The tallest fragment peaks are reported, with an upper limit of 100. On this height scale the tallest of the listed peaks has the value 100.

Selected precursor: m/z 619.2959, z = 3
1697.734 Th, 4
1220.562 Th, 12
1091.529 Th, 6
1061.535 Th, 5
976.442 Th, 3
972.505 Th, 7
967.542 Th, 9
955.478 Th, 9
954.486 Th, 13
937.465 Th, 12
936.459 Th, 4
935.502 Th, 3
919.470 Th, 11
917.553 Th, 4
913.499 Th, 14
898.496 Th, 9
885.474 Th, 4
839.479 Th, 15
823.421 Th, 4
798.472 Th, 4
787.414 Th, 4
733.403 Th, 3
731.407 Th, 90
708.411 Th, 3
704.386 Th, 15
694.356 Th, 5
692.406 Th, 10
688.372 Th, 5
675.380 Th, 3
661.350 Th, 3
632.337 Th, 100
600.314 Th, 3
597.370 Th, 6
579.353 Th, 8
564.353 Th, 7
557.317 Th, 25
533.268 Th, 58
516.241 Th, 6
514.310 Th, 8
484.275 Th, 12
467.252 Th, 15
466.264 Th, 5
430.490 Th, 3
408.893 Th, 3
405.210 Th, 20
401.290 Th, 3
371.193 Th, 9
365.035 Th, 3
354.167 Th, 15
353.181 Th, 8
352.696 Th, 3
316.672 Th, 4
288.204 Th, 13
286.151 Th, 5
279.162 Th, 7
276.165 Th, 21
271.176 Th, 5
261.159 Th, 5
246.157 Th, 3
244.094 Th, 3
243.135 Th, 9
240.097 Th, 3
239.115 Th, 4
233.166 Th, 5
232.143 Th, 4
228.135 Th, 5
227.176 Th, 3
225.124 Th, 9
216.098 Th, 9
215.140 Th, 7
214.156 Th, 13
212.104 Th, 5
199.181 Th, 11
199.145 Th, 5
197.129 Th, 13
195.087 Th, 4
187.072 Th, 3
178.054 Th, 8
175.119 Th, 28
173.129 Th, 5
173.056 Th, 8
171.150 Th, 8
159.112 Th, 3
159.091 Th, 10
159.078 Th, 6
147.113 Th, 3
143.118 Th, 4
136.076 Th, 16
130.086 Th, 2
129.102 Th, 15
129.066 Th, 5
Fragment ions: 175.119 -> y1, 557.317 -> y4, 704.386 -> y5, 919.470 -> y7, 216.098 -> a3, 173.056 -> b2, 972.505 -> y8-H2O, 279.162 -> y4++, 352.696 -> y5++, 661.350 -> y11++, 244.094 -> b3
Top hit: DGASGM(ox)FLAASQFPK(carb)NR
Confidence: 40%

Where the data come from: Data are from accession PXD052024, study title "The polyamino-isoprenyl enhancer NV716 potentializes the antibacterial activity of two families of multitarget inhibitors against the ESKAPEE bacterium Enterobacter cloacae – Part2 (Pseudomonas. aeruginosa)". Sample species: Pseudomonas aeruginosa BWHPSA046. Conditions of this sample: strain: PAO1; material: total cell lysate; extract: streptavidin enrichment of desthiobiotin-clicked proteins. Digestion protease: trypsin. Acquisition instrument: Q Exactive Plus. Processing: isotope clusters collapsed and converted to charge 1; other peaks left as measured.